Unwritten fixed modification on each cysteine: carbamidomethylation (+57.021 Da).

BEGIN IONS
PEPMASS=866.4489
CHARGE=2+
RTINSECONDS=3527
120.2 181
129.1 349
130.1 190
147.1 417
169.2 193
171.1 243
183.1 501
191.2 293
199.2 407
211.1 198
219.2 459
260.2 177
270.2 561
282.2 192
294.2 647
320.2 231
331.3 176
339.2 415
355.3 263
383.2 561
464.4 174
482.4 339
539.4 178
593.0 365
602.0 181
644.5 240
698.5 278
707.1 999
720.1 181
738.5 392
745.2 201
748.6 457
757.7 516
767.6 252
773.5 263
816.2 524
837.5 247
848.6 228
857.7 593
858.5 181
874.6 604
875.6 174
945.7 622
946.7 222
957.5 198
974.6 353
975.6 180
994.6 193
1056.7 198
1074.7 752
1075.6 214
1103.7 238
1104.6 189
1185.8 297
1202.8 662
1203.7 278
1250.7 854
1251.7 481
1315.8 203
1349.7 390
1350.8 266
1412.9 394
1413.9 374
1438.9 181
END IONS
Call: AFTPIQEATEQNAALK (almost certain, 99%)
Modifications: none
Theoretical neutral mass: 1730.8839 Da
Precursor error: -0.4 ppm
Matched intensity: 47%
Taxon: Toxoplasma gondii
Precursor neutral mass: 1730.883 Da
Stretches of unproven order: A1-F2, Q11-A13
Assigned peaks: 707.1 y13++, 1074.7 y10, 1202.8 y11, 945.7 y9, 874.6 y8, 857.7 p-H2O++, 757.7 y14++, 219.2 b2, 147.1 y1, 1412.9 y13, 1413.9 y13 13C, 129.1 y1-H2O, 1185.8 y11-NH3, 191.2 a2, 1203.7 y11 13C, 773.5 y7, 644.5 y6, 320.2 b3, 946.7 y9 13C, 1075.6 y10 13C, 1315.8 y12, 1056.7 y10-H2O, 120.2 F immonium, 602.0 y11++, 260.2 y2, 331.3 y3, 464.4 y9-H2O++, 875.6 y8 13C

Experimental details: The sample was sourced from Toxoplasma gondii. Enzyme used for proteolysis: trypsin. Tandem mass spectra were obtained on Orbitrap Eclipse. MS2 resolution: low (0.5 m/z tolerance).